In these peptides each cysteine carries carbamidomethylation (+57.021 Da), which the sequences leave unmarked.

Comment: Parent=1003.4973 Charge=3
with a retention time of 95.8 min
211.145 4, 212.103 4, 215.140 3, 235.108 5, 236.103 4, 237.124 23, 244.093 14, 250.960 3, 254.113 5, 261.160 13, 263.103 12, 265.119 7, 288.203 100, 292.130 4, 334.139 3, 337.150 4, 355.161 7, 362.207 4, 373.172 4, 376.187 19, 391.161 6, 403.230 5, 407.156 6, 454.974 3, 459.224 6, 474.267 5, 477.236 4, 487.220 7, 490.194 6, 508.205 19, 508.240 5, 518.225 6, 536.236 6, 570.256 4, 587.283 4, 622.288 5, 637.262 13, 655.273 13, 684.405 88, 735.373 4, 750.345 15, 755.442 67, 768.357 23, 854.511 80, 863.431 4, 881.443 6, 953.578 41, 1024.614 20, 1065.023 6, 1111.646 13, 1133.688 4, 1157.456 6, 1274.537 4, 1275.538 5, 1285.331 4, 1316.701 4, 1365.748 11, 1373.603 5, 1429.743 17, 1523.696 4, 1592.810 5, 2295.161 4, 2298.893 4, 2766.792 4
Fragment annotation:
* 288.20 = y2 +IR
* 403.23 = y3 +D
* 474.27 = y4 +A
* 684.41 = y6 +PI
* 755.44 = y7 +A
* 854.51 = y8 +V
* 953.58 = y9 +V
* 1024.61 = y10 +A
* 1111.65 = y11 +S
* 1429.74 = y15
* 1592.81 = y16 +Y
* 265.12 = b2 +TY
* 508.21 = b4 +QD
* 655.27 = b5 +F
* 768.36 = b6 +L
* 881.44 = b7 +I
* 1365.75 = y15-CH4SO
* 490.19 = b4-H2O
* 637.26 = b5-H2O
* 750.35 = b6-H2O
* 863.43 = b7-H2O
* 237.12 = a2
* 211.15 = IP internal
* 235.11 = DF-CO internal
* 244.09 = QD internal
* 261.16 = FL internal
* 263.10 = DF internal
* 292.13 = YQ internal
* 373.17 = PSST internal
* 376.19 = DFL internal
* 391.16 = QDF internal
* 407.16 = YQD internal
* 536.24 = PSSTY internal
Call: TYQDFLIPSSTYYGGGM[+15.9949]SAVVAPIADIR - 0.99
Modifications: oxidation on M17 | Molecular formula: C136H206N32O43S | Calculated mass: 3007.4637 Da | Cleavages seen: 16 of 27 | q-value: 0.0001 | Residues the ladder does not order: T1-Y2, Q3-D4, P8-Y12, G14-M17, P23-I24, I27-R28

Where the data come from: Peptides were produced with trypsin as the protease. The experiment used Q Exactive as its mass spectrometer.